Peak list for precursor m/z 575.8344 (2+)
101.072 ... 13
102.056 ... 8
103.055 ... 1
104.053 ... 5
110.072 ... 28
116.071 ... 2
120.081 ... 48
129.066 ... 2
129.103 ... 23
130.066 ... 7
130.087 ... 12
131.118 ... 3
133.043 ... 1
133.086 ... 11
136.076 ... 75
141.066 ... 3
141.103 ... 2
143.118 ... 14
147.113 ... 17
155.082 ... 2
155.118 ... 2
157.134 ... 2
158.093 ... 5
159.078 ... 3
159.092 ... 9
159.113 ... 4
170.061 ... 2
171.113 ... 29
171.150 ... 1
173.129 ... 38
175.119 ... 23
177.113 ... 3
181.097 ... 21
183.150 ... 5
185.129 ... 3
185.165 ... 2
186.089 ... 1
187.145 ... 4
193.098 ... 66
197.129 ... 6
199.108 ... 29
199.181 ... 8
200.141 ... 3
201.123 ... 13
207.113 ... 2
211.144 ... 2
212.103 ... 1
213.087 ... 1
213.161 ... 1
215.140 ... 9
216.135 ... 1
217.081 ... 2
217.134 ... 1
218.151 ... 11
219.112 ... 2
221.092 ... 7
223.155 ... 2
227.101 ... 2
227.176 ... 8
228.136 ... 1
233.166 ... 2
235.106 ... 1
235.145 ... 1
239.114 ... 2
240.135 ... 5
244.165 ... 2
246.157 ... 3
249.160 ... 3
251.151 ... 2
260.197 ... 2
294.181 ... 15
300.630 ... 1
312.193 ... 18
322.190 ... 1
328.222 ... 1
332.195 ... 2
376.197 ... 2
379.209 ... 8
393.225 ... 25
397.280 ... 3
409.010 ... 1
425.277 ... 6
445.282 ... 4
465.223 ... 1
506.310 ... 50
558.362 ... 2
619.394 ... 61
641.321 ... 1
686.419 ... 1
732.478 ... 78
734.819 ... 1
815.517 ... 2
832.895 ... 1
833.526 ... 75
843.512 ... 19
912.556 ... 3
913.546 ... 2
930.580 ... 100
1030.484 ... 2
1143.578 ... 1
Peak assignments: {"y1 +R": 175.12, "y2 +A": 246.16, "y3 +F": 393.23, "y4 +L": 506.31, "y5 +L": 619.39, "y6 +L": 732.48, "y7 +T": 833.53, "y8 +P": 930.58, "b2 +GY": 221.09, "y1-NH3": 158.09, "y3-NH3": 376.20, "y7-H2O": 815.52, "y8-NH3": 913.55, "a2": 193.10, "int. PT-CO": 171.11, "int. PT-H2O": 181.10, "int. TL-CO": 187.15, "int. TL-H2O": 197.13, "int. PT": 199.11, "int. LL-CO": 199.18, "int. TL": 215.14, "int. FA": 219.11, "int. LL": 227.18, "int. PTL-H2O": 294.18, "int. PTL": 312.19, "int. TLL": 328.22, "int. PTLL": 425.28, "int. LLFA": 445.28, "immonium F": 120.08, "immonium Y": 136.08}
Assignment: GYPTLLLFAR, 99%
Theoretical neutral mass: 1149.6546 Da
Precursor mass error: -0.3 ppm
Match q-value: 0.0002
Protein: protein disulfide-isomerase (Tb07.10C21.170, Q582J4)
Position in protein: 101-110
Neutral mass: 1149.654 Da

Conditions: Origin (species): Trypanosoma brucei. Sample details: material: cells; time: bloodstream form. Protein cleavage by trypsin. Acquired on Q Exactive. Fragment m/z values are singly charged equivalents where a charge could be assigned, and as recorded otherwise.